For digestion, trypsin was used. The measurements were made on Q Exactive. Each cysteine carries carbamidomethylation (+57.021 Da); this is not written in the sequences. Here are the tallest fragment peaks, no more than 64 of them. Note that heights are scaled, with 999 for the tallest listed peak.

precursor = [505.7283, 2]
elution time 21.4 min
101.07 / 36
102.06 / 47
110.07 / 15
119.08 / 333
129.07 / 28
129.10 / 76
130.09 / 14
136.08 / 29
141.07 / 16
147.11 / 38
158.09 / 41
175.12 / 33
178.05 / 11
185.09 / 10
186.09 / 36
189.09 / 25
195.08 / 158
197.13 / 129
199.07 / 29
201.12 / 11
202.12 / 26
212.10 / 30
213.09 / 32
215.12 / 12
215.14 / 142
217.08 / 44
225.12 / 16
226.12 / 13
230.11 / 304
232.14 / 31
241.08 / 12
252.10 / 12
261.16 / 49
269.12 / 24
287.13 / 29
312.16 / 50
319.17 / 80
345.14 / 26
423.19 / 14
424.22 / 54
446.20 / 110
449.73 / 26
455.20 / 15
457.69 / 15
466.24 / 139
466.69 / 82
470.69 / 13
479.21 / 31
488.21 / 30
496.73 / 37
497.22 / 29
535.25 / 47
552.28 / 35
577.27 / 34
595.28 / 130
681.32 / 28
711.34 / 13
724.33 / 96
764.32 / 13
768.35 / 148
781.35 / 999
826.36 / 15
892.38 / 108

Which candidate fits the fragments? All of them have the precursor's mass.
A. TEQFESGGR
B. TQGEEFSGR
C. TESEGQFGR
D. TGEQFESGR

B, i.e. TQGEEFSGR. Count of matched b and y ions: 3 for A, 10 for B, 3 for C and 5 for D.

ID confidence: firm
Ions assigned: 175.12 is y(1); 232.14 is y(2); 319.17 is y(3); 466.24 is y(4); 595.28 is y(5); 724.33 is y(6); 781.35 is y(7); 455.20 is y(8)++; 230.11 is b(2); 287.13 is b(3); 158.09 is y(1)-NH3; 577.27 is y(5)-H2O; 764.32 is y(7)-NH3; 892.38 is y(8)-NH3; 446.20 is y(8)-H2O++; 212.10 is b(2)-H2O; 213.09 is b(2)-NH3; 269.12 is b(3)-H2O; 202.12 is a(2); 496.73 is parent-H2O++; 186.09 is QG internal; 101.07 is immonium Q; 102.06 is immonium E